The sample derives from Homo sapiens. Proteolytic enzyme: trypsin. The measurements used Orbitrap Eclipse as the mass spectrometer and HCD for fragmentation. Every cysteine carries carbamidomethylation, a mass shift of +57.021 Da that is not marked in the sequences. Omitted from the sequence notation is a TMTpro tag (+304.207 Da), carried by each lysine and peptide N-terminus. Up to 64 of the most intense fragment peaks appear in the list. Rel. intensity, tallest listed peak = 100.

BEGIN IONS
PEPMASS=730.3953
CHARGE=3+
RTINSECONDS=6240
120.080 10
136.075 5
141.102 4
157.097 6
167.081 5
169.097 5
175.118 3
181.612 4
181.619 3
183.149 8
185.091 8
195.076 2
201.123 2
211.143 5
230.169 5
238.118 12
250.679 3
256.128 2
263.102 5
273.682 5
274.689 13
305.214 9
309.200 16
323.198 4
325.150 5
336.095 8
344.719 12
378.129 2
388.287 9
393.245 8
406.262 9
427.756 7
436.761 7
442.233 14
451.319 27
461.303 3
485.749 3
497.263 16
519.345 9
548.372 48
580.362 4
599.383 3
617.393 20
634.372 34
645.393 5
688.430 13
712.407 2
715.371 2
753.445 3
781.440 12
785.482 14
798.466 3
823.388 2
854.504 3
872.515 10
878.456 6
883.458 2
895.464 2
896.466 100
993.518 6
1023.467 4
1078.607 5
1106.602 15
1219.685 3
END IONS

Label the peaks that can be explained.
immonium F (120.08), internal PA-28 (141.10), internal SP-28 (157.10), internal SP-18 (167.08), internal PA (169.10), internal PL-28 (183.15), internal SP (185.09), internal LS (201.12), internal PL (211.14), internal SPA-18 (238.12), internal SPA (256.13), internal DF (263.10), y2(2+) (274.69), tag ion (305.21), y3-98(2+) (309.20), internal PAS(ph) (336.10), y4-98(2+) (344.72), internal DFD (378.13), y5-98(2+) (393.25), b1 (406.26), y6-98(2+) (436.76), y5(2+) (442.23), y1 (451.32), y6(2+) (485.75), b2 (519.35), y2 (548.37), y3-98 (617.39), b3 (634.37), y4-98 (688.43), y3 (715.37), a4 (753.45), b4 (781.44), y5-98 (785.48), y6-98 (872.52), b5-18 (878.46), y5 (883.46), b5 (896.47), b6 (993.52), a7 (1078.61), b7 (1106.60), b8 (1219.69)

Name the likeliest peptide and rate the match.
TLDFDPLLSPAS(ph)PK, 0.99

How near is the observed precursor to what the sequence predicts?
The m/z calculates to 730.3965, so the error is -1.7 ppm.